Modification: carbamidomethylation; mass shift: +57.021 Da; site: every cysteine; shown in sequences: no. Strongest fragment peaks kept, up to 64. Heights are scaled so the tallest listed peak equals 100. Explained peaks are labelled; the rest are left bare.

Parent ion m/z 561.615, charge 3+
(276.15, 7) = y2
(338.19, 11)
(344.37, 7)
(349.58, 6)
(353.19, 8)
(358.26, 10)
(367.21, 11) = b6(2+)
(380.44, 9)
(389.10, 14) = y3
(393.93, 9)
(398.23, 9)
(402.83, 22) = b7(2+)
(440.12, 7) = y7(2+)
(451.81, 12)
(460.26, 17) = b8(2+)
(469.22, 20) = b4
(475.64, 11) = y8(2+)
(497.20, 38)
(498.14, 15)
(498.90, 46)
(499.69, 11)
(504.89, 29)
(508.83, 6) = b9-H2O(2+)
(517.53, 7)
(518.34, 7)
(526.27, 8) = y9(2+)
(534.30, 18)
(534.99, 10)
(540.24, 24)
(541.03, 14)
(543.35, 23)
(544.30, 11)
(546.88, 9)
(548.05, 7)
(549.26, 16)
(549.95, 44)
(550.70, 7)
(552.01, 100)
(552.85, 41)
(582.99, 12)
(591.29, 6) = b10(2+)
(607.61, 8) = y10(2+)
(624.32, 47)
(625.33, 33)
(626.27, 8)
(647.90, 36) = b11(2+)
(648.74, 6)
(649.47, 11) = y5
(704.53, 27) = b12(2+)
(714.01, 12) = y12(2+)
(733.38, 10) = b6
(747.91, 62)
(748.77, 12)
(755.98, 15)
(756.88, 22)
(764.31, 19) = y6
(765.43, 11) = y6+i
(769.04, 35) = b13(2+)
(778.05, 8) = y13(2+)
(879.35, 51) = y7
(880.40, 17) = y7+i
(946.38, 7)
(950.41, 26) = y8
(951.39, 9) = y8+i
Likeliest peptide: KKPDYTADDM(+15.99)ILEK
Probability: 99%
Modified residues: oxidation on M10 | Monoisotopic mass: 1681.8233 Da | Explained intensity: 34% | From protein: NAD-dependent epimerase/dehydratase domain-containing protein (KP509_11G048000, A0A8T2TU57) | Precursor neutral mass: 1681.823 Da | Order not shown by the fragments: P3-D4

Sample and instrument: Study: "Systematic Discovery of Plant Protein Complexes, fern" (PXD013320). Source organism: Ceratopteris richardii. The protein sample was treated with trypsin for digestion. Instrument = Orbitrap Fusion. Expect fragment mass errors of up to 0.5 m/z.